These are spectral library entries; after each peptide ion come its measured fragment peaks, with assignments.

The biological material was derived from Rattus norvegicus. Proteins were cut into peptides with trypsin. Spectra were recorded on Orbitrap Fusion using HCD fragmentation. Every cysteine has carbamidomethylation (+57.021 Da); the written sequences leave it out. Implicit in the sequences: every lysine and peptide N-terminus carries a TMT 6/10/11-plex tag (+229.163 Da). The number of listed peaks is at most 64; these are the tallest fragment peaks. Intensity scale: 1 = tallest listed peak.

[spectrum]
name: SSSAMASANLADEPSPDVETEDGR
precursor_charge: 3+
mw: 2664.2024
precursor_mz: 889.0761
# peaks
Mz:120.08; h:0.092,
Mz:138.05; h:0.087,
Mz:141.07; h:0.081; id:internal-SA-H2O,
Mz:157.10; h:0.104; id:internal-PS-CO,
Mz:158.09; h:0.139; id:y1-NH3,
Mz:159.08; h:0.064; id:internal-SA,
Mz:173.09; h:0.048,
Mz:175.12; h:0.164; id:y1,
Mz:185.09; h:0.148; id:internal-PS,
Mz:186.09; h:0.067; id:internal-AN,
Mz:200.14; h:0.055,
Mz:213.09; h:0.301; id:internal-PD,
Mz:229.17; h:0.056,
Mz:230.17; h:0.541; id:tag ion,
Mz:232.14; h:0.662; id:y2,
Mz:245.08; h:0.068; id:internal-DE,
Mz:248.18; h:0.167,
Mz:272.11; h:0.054,
Mz:284.16; h:0.058,
Mz:289.21; h:0.053; id:a1,
Mz:300.12; h:0.105; id:internal-SPD,
Mz:312.16; h:0.123; id:internal-PDV,
Mz:317.20; h:0.102; id:b1,
Mz:347.17; h:0.084; id:y3,
Mz:376.28; h:0.184,
Mz:382.69; h:0.094,
Mz:397.17; h:0.067; id:internal-PSPD,
Mz:404.23; h:0.098; id:b2,
Mz:417.21; h:0.146,
Mz:441.20; h:0.079; id:internal-PDVE,
Mz:463.27; h:0.074; id:a3,
Mz:473.25; h:0.048; id:b3-H2O,
Mz:473.29; h:0.048,
Mz:491.27; h:0.303; id:b3,
Mz:503.27; h:0.065,
Mz:534.31; h:0.218; id:a4,
Mz:544.29; h:0.066; id:b4-H2O,
Mz:560.36; h:0.085,
Mz:562.30; h:1.000; id:b4,
Mz:575.29; h:0.074,
Mz:577.26; h:0.109; id:y5,
Mz:586.41; h:0.112,
Mz:652.35; h:0.066,
Mz:665.35; h:0.122; id:a5,
Mz:680.35; h:0.125,
Mz:693.34; h:0.682; id:b5,
Mz:706.30; h:0.123; id:y6,
Mz:736.38; h:0.048; id:a6,
Mz:751.38; h:0.093,
Mz:764.38; h:0.451; id:b6,
Mz:805.37; h:0.275; id:y7,
Mz:822.42; h:0.069,
Mz:823.42; h:0.155; id:a7,
Mz:833.40; h:0.258; id:b7-H2O,
Mz:851.41; h:0.268; id:b7,
Mz:894.45; h:0.061; id:a8,
Mz:904.44; h:0.105; id:b8-H2O,
Mz:920.40; h:0.094; id:y8,
Mz:922.45; h:0.120; id:b8,
Mz:1017.45; h:0.127; id:y9,
Mz:1036.49; h:0.216; id:b9,
Mz:1184.52; h:0.054,
Mz:1201.53; h:0.273; id:y11,
Mz:1330.58; h:0.061; id:y12
Confidence: very strong, 99%

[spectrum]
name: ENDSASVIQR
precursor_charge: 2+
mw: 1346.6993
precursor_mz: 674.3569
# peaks
Mz:158.09; h:0.144; id:y1-NH3,
Mz:159.08; h:0.107; id:internal-SA,
Mz:171.08; h:0.156,
Mz:175.12; h:0.666; id:y1,
Mz:176.16; h:0.066,
Mz:179.05; h:0.061,
Mz:186.15; h:0.066,
Mz:188.16; h:0.120,
Mz:195.08; h:0.064,
Mz:213.09; h:0.062,
Mz:217.06; h:0.062,
Mz:226.12; h:0.062,
Mz:227.10; h:0.075,
Mz:230.16; h:0.060,
Mz:230.17; h:1.000; id:tag ion,
Mz:242.15; h:0.071; id:internal-IQ,
Mz:248.18; h:0.215,
Mz:268.14; h:0.136,
Mz:269.12; h:0.108,
Mz:276.10; h:0.059,
Mz:286.15; h:0.223; id:y2-NH3,
Mz:300.07; h:0.059,
Mz:303.18; h:0.095; id:y2,
Mz:310.05; h:0.101,
Mz:318.07; h:0.157,
Mz:327.17; h:0.064,
Mz:328.06; h:0.329,
Mz:331.22; h:0.210; id:a1,
Mz:346.07; h:0.401,
Mz:359.21; h:0.233; id:b1,
Mz:371.10; h:0.146,
Mz:376.28; h:0.158,
Mz:382.21; h:0.063,
Mz:399.10; h:0.106,
Mz:399.23; h:0.082; id:y3-NH3,
Mz:408.19; h:0.084,
Mz:416.26; h:0.095; id:y3,
Mz:433.30; h:0.062,
Mz:473.25; h:0.152; id:b2,
Mz:532.29; h:0.162,
Mz:561.36; h:0.066,
Mz:575.33; h:0.062,
Mz:588.28; h:0.413; id:b3,
Mz:602.36; h:0.069; id:y5,
Mz:603.33; h:0.106,
Mz:632.39; h:0.127,
Mz:703.43; h:0.097,
Mz:718.36; h:0.101; id:a5,
Mz:746.35; h:0.288; id:b5,
Mz:760.43; h:0.650; id:y7,
Mz:805.39; h:0.111; id:a6,
Mz:815.37; h:0.284; id:b6-H2O,
Mz:833.38; h:0.768; id:b6,
Mz:904.45; h:0.188; id:a7,
Mz:914.44; h:0.167; id:b7-H2O,
Mz:932.45; h:0.381; id:b7,
Mz:989.50; h:0.220; id:y9,
Mz:1045.53; h:0.087; id:b8,
Mz:1118.54; h:0.136,
Mz:1172.55; h:0.110,
Mz:1175.56; h:0.084,
Mz:1189.58; h:0.239,
Mz:1190.58; h:0.314,
Mz:1192.59; h:0.236
Confidence: very strong, 99%

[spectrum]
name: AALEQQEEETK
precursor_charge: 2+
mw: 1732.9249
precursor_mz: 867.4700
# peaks
Mz:141.10; h:0.031,
Mz:157.13; h:0.030,
Mz:169.10; h:0.044,
Mz:170.04; h:0.020,
Mz:173.15; h:0.045,
Mz:175.16; h:0.026,
Mz:176.16; h:0.049,
Mz:181.60; h:0.030,
Mz:186.15; h:0.067,
Mz:188.16; h:0.100,
Mz:188.17; h:0.023,
Mz:212.10; h:0.022,
Mz:229.17; h:0.029,
Mz:230.17; h:1.000; id:tag ion,
Mz:230.18; h:0.046,
Mz:240.10; h:0.081; id:internal-EQ-H2O,
Mz:241.08; h:0.052; id:internal-EE-H2O,
Mz:248.18; h:0.022,
Mz:257.12; h:0.030; id:internal-QQ,
Mz:258.11; h:0.050; id:internal-EQ,
Mz:259.09; h:0.026; id:internal-EE,
Mz:273.21; h:0.240; id:a1,
Mz:285.07; h:0.081,
Mz:301.21; h:0.508; id:b1,
Mz:313.24; h:0.022,
Mz:344.25; h:0.202; id:a2,
Mz:352.11; h:0.024,
Mz:368.16; h:0.046,
Mz:369.14; h:0.039,
Mz:372.24; h:0.610; id:b2,
Mz:376.28; h:0.202; id:y1,
Mz:457.33; h:0.113; id:a3,
Mz:463.31; h:0.027,
Mz:477.32; h:0.168; id:y2,
Mz:485.33; h:0.299; id:b3,
Mz:550.34; h:0.020,
Mz:583.32; h:0.025,
Mz:586.38; h:0.086; id:a4,
Mz:588.36; h:0.025; id:y3-H2O,
Mz:606.37; h:0.107; id:y3,
Mz:614.37; h:0.329; id:b4,
Mz:631.40; h:0.062,
Mz:647.39; h:0.048,
Mz:714.43; h:0.062; id:a5,
Mz:735.41; h:0.077; id:y4,
Mz:742.43; h:0.144; id:b5,
Mz:759.46; h:0.054,
Mz:803.40; h:0.023,
Mz:842.49; h:0.038; id:a6,
Mz:846.44; h:0.038; id:y5-H2O,
Mz:864.45; h:0.068; id:y5,
Mz:870.49; h:0.070; id:b6,
Mz:971.54; h:0.029; id:a7,
Mz:975.48; h:0.034; id:y6-NH3,
Mz:992.51; h:0.041; id:y6,
Mz:999.53; h:0.074; id:b7,
Mz:1100.58; h:0.020; id:a8,
Mz:1103.54; h:0.033; id:y7-NH3,
Mz:1120.57; h:0.030; id:y7,
Mz:1128.57; h:0.061; id:b8,
Mz:1249.61; h:0.029; id:y8,
Mz:1257.61; h:0.028; id:b9,
Mz:1575.81; h:0.021,
Mz:1579.81; h:0.023
Confidence: very strong, 99%

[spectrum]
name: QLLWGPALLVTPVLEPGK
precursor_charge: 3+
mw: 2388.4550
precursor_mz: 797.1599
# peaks
Mz:141.10; h:0.033; id:internal-PA-CO,
Mz:155.08; h:0.040; id:internal-GP,
Mz:159.09; h:0.029; id:imm(W),
Mz:169.10; h:0.043; id:internal-PA,
Mz:169.13; h:0.207; id:internal-PV-CO,
Mz:171.11; h:0.024; id:internal-TP-CO,
Mz:172.11; h:0.020,
Mz:181.60; h:0.018,
Mz:185.16; h:0.031,
Mz:188.16; h:0.049,
Mz:197.13; h:0.134; id:internal-PV,
Mz:199.11; h:0.025; id:internal-TP,
Mz:199.18; h:0.020,
Mz:201.12; h:0.047; id:internal-VT,
Mz:226.12; h:0.066; id:internal-GPA,
Mz:229.19; h:0.018,
Mz:230.17; h:0.422; id:tag ion,
Mz:243.13; h:0.026; id:internal-LE,
Mz:248.18; h:0.032,
Mz:265.68; h:0.038; id:y3^2+,
Mz:280.17; h:0.023; id:internal-VTP-H2O,
Mz:282.18; h:0.033; id:internal-PAL,
Mz:298.18; h:0.051; id:internal-VTP,
Mz:310.21; h:0.077; id:internal-PVL,
Mz:311.21; h:0.019,
Mz:314.21; h:0.022; id:internal-LVT,
Mz:327.21; h:0.020,
Mz:330.23; h:0.027; id:a1,
Mz:355.72; h:0.038,
Mz:358.23; h:0.127; id:b1,
Mz:371.17; h:0.022,
Mz:371.18; h:0.033,
Mz:376.28; h:0.164; id:y1,
Mz:385.74; h:0.023,
Mz:411.26; h:0.026; id:internal-LVTP,
Mz:414.25; h:0.154,
Mz:433.30; h:0.103; id:y2,
Mz:439.26; h:0.043; id:internal-PVLE,
Mz:443.32; h:0.034; id:a2,
Mz:462.78; h:0.069,
Mz:471.31; h:0.233; id:b2,
Mz:498.30; h:0.069,
Mz:529.35; h:0.024,
Mz:530.35; h:1.000; id:y3,
Mz:556.40; h:0.042; id:a3,
Mz:584.40; h:0.455; id:b3,
Mz:641.38; h:0.089; id:y4-H2O,
Mz:659.39; h:0.132; id:y4,
Mz:698.44; h:0.077,
Mz:726.49; h:0.018,
Mz:742.48; h:0.052; id:a4,
Mz:770.48; h:0.267; id:b4,
Mz:772.48; h:0.122; id:y5,
Mz:827.50; h:0.550; id:b5,
Mz:853.51; h:0.039,
Mz:871.55; h:0.022; id:y6,
Mz:924.55; h:0.020; id:b6,
Mz:967.59; h:0.074; id:a7,
Mz:968.60; h:0.182; id:y7,
Mz:995.59; h:0.383; id:b7,
Mz:1069.64; h:0.022; id:y8,
Mz:1080.68; h:0.044; id:a8,
Mz:1108.67; h:0.179; id:b8,
Mz:1221.76; h:0.065; id:b9
Confidence: very strong, 99%